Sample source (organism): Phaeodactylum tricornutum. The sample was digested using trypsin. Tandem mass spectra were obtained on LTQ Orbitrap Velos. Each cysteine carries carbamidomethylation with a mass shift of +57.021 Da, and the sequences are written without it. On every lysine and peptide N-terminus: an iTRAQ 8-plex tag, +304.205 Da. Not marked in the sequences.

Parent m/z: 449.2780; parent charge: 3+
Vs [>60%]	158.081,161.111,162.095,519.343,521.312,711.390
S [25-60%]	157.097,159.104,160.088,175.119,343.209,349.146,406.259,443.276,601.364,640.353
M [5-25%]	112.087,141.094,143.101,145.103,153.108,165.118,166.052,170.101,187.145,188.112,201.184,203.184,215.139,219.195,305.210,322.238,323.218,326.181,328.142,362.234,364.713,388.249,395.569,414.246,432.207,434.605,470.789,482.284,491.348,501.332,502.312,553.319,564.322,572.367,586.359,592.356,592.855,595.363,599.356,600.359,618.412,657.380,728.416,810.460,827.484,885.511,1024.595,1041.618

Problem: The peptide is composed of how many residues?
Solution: Peptide length = 10 residues.

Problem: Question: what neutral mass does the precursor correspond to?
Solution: By the relation M = (m/z − 1.00728) × 3, M is 1344.812 Da.

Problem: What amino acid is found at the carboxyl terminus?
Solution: Arginine, symbol R.

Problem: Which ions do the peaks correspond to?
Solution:
mz,ion
175.119,y1 +R
343.209,y3 +PA
657.380,y6 +SAR
728.416,y7 +A
364.713,y7(2+)
827.484,y8 +V
414.246,y8(2+)
470.789,y9(2+) +L
406.259,b1 +T
519.343,b2 +L
618.412,b3 +V
502.312,b7(2+)
586.359,b9(2+) +PA
326.181,y3-NH3
482.284,y4-NH3
553.319,y5-NH3
640.353,y6-NH3
711.390,y7-NH3
810.460,y8-NH3
501.332,b2-H2O
491.348,a2
443.276,p-H2O(3+)
112.087,immonium R-NH3
305.210,cleaved tag

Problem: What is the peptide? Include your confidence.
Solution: TLVASARPAR (prob. 99%)